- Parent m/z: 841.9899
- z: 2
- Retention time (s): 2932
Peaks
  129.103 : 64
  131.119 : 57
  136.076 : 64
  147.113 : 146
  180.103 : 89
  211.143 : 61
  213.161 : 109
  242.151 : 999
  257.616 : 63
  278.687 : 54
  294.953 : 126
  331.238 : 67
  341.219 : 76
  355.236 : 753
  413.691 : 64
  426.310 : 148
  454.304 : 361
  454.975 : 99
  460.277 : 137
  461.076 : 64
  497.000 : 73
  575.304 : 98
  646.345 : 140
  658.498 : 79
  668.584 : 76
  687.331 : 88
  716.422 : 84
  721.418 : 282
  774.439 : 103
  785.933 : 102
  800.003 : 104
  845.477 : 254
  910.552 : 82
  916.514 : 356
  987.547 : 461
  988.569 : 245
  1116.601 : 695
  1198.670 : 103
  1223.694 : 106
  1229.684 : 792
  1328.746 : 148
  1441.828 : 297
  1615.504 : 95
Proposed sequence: LQLVLEAAAKADEALK 0.99
PTMs: none | Formula: C75H131N19O24 | Mass error: +2.3 ppm | Matched intensity: 78% | Protein match: Serine/Arginine-related protein 53 (RSRC1, Q96IZ7) | Protein's organism: Homo sapiens | Residues whose order the peaks leave open: L1-Q2, A14-L15
Peak assignments:
  147.113 y1
  331.238 y3
  460.277 y4
  575.304 y5
  646.345 y6
  774.439 y7
  845.477 y8
  916.514 y9
  987.547 y10
  1116.601 y11
  1229.684 y12
  1328.746 y13
  1441.828 y14
  721.418 y14^2+
  242.151 b2
  355.236 b3
  454.304 b4
  1223.694 b12
  129.103 y1-H2O
  426.310 a4
  213.161 int LV
  341.219 int QLV

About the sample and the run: Species: Homo sapiens. The sample was digested using trypsin. Fragmentation | HCD.